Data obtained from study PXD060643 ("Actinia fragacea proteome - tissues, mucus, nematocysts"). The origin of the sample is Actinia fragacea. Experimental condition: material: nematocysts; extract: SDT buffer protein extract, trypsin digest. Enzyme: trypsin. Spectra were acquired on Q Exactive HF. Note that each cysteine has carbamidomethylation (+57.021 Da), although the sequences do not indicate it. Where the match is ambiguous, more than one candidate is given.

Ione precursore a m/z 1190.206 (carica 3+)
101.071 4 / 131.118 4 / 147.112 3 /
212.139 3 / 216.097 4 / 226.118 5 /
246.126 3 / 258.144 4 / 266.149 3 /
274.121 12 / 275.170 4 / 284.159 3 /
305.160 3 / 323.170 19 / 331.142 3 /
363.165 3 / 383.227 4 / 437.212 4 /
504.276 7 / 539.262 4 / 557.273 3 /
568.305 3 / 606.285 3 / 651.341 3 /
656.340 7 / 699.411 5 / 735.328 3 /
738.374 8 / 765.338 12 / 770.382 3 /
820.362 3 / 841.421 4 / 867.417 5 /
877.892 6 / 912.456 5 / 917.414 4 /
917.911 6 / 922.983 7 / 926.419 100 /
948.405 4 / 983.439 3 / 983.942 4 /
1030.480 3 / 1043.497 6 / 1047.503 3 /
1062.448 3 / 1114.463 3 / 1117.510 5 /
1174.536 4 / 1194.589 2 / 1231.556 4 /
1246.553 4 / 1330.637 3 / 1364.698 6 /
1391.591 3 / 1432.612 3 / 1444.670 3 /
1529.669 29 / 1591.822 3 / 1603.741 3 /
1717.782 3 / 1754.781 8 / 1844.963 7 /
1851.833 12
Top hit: LCPSVVGQAMMGCLVNPPQPGEESYESFTQQK
Confidence: fairly confident
Calculated monoisotopic mass: 3567.6142 Da
Explained intensity: 83%
Cleavages seen: 23 of 31
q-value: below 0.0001
Measured neutral mass: 3567.596 Da
Stretches of unproven order: L1-C2, P3-V5, G7-Q8, L14-V15, P18-Q19, G21-E22, T29-Q30
Identified fragments: y1 147.112, y2 275.170, y4 504.276, y5 651.341, y6 738.374, y7 867.417, y8 1030.480, y9 1117.510, y10 1246.553, y12 1432.612, y13 1529.669, y13++ 765.338, y15 1754.781, y15++ 877.892, y16 1851.833, y16++ 926.419, y17++ 983.439, b2 274.121, b5 557.273, b6 656.340, b8 841.421, b9 912.456, b10 1043.497, b11 1174.536, b12 1231.556, b13 1391.591, b15 1603.741, b16 1717.782, y2-NH3 258.144, y14-H2O++ 820.362, y16-H2O++ 917.414, y16-NH3++ 917.911, b5-H2O 539.262, a2 246.126, internal-PQ 226.118, internal-PSV-H2O 266.149, internal-PSV 284.159, internal-PPQ 323.170, internal-QAM 331.142, internal-PSVV 383.227, internal-NPPQ 437.212, internal-PSVVGQ 568.305, internal-PPQPGE 606.285, Imm-Q 101.071, y17++ iso1 983.942